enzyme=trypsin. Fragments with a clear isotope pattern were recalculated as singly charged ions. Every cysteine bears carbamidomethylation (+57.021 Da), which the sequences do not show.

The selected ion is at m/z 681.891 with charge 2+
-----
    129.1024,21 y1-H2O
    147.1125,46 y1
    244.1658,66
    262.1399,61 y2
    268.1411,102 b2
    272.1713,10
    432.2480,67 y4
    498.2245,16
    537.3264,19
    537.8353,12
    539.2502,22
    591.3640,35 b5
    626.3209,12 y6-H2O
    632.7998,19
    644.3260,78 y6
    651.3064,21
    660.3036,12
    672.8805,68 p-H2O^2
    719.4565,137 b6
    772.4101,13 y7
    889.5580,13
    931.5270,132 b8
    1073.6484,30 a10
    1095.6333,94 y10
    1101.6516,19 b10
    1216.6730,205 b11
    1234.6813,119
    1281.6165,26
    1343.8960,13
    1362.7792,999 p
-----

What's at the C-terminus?
The residue is lysine (K).

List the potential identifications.
[Gln->pyro-Glu]-QRPLLKPDGLDK 0.99

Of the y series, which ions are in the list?
y1, y2, y4, y6, y7 and y10.